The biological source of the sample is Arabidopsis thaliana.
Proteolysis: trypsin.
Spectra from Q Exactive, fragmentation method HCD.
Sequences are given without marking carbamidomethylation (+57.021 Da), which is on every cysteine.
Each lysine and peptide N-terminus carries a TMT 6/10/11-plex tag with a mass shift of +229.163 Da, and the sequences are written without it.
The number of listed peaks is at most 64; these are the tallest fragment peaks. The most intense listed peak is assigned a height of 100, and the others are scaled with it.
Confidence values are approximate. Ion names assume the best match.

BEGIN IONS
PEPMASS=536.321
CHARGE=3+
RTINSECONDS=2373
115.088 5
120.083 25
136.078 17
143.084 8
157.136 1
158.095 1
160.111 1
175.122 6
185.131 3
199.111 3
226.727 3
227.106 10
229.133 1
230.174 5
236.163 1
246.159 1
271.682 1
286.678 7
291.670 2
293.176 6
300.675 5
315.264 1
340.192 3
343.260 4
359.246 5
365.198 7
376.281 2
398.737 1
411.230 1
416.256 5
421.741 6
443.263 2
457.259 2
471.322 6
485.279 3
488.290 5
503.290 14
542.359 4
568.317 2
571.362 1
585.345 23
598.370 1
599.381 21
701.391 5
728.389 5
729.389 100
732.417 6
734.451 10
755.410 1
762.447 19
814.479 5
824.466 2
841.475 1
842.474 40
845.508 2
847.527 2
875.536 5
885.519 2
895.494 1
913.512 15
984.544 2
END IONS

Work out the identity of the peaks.
y1 +R (175.122); y2 +A (246.159); y3 +I (359.246); y4 +E (488.290); y5 +P (585.345); y5 2+ (293.176); y6 +F (732.417); y7 +L (845.508); b1 +L (343.260); b2 +Q (471.322); b3 +A (542.359); b4 +G (599.381); b5 +Y (762.447); b6 +L (875.536); y1-NH3 (158.095); y2-NH3 (229.133); y5-NH3 (568.317); a1 (315.264); a5 (734.451); a6 (847.527); PEI internal (340.192); PEIA internal (411.230); F immonium (120.083); Y immonium (136.078); intact tag (230.174)

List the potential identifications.
LQAGYLFPEIAR 99%

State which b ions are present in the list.
b1, b2, b3, b4, b5 and b6.

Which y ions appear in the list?
y1, y2, y3, y4, y5, y6 and y7.

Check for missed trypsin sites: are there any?
Zero missed sites.